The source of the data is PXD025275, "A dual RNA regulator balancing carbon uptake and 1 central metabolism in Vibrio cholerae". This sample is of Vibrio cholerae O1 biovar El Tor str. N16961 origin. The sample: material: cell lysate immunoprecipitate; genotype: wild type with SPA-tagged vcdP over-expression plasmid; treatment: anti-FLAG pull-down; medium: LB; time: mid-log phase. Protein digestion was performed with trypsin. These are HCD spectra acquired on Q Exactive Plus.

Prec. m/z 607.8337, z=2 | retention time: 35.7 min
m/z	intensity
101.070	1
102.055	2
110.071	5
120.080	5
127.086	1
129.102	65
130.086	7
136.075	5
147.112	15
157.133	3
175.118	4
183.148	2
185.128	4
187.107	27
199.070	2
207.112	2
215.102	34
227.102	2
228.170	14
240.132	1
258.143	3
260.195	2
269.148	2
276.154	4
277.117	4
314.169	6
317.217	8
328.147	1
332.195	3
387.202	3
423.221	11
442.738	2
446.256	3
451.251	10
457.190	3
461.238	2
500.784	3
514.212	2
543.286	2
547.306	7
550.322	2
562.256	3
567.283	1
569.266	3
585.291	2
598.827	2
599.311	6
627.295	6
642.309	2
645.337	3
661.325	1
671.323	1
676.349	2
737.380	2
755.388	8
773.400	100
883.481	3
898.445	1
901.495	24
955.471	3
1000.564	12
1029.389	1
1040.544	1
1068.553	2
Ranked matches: {"DVVKPETEGLK": "99%"}
Elemental formula: C53H91N13O19
Monoisotopic mass: 1213.6554 Da
Share of listed intensity explained: 80%
Backbone bonds with an ion: 10 of 10
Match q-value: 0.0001
Protein match: Dephospho-CoA kinase (coaE, Q9KPE3)
Organism: Vibrio cholerae
Measured neutral mass: 1213.653 Da
Fragment assignments: 102.055 [imm E] | 129.102 [y1-H2O] | 130.086 [y1-NH3] | 147.112 [y1] | 187.107 [a2] | 215.102 [b2] | 227.102 [int(PE)] | 228.170 [int(VK)] | 260.195 [y2] | 314.169 [b3] | 317.217 [y3] | 328.147 [int(PET)] | 387.202 [y7++] | 442.738 [y8-NH3++] | 446.256 [y4] | 451.251 [y8++] | 457.190 [int(PETE)] | 500.784 [y9++] | 514.212 [int(PETEG)] | 547.306 [y5] | 550.322 [y10++] | 598.827 [p-H2O++] | 627.295 [int(PETEGL)] | 676.349 [y6] | 755.388 [y7-H2O] | 773.400 [y7] | 883.481 [y8-H2O] | 898.445 [b8] | 901.495 [y8] | 955.471 [b9] | 1000.564 [y9] | 1068.553 [b10]